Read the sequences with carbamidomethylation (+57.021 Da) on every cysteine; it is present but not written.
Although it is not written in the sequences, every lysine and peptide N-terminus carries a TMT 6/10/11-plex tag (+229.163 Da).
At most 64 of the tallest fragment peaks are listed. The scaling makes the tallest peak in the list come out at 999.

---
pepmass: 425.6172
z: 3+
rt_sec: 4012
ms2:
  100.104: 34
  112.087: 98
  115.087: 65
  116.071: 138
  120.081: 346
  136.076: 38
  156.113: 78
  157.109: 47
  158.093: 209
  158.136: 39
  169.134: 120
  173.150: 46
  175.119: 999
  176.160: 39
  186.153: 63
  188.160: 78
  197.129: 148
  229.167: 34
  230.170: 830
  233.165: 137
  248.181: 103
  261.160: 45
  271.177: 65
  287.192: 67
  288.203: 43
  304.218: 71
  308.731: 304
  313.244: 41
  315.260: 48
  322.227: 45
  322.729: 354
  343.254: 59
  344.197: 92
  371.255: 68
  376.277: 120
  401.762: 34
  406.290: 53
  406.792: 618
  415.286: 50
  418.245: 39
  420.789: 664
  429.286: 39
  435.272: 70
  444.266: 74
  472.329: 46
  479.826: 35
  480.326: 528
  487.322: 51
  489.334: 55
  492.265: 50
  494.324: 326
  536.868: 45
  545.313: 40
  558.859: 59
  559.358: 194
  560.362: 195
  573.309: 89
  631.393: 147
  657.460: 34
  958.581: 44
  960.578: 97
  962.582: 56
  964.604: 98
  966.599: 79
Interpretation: GKPVFIR - 0.99
Modified residues: only the fixed ones | Molecular formula: C55[13C]8H105N13[15N]2O12 | Calculated mass: 1273.8276 Da | Precursor mass error: +1.7 ppm | Matched intensity: 49% | Bonds covered: 6 of 6 | Neutral mass: 1273.830 Da
Ion assignments: 112.087: R-17 immonium, 120.081: F immonium, 157.109: y1-18, 158.093: y1-17, 175.119: y1, 230.170: intact tag, 271.177: y2-17, 287.192: b1, 288.203: y2, 322.729: b2^2, 344.197: internal PVF, 371.255: b3^2, 418.245: y3-17, 420.789: b4^2, 435.272: y3, 494.324: b5^2, 631.393: y5

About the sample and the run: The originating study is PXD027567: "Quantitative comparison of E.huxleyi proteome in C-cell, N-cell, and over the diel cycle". Material from Emiliania huxleyi was analysed. Quantitative TMT proteomics of whole-cell Emiliania huxleyi proteome over a 24 hour light/dark cycle, and comparing calcifying C-cells with non-calcifying N-cells. The design samples time points across the diel cycle. Digest: trypsin. These are HCD spectra acquired on Q Exactive HF.